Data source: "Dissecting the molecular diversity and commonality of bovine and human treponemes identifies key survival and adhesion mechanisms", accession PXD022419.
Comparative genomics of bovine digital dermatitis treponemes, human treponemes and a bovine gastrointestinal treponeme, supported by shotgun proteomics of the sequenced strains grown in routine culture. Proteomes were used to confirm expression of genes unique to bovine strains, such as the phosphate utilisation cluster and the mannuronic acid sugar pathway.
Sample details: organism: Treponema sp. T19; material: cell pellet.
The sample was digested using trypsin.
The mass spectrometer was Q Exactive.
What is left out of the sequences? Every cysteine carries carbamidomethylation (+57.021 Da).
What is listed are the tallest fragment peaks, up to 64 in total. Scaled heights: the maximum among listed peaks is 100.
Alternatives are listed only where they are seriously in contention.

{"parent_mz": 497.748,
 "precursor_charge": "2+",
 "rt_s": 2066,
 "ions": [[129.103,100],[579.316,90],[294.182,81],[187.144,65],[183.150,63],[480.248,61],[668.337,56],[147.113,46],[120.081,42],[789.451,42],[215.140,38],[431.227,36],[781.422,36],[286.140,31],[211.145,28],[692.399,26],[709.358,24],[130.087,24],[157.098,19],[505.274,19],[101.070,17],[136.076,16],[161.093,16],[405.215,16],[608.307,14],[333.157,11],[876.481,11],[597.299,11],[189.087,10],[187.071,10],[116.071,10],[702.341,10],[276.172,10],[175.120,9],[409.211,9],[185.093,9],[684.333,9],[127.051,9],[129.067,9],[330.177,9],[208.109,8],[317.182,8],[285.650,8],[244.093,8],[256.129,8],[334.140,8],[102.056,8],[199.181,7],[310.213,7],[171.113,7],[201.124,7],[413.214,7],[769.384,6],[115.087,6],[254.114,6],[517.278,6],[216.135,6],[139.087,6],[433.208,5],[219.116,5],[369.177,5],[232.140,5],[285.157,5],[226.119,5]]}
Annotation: y1 +K at 147.113, y2 +F at 294.182, y3 +D at 409.211, y5 +AQ at 608.307, y6 +T at 709.358, b3 +GDL at 286.140, y1-18 at 129.103, y1-17 at 130.087, y2-18 at 276.172, b4-18 at 369.177, imm Q at 101.070, imm F at 120.081
Sequences that fit:
  GDLTAQDFK | 0.98
Mods: none; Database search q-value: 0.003; Source protein: Uncharacterized protein (HMPREF9195_00544, A0AA87NTT5); Residues: 302-310; Order taken from the database: G1-L3, A5-Q6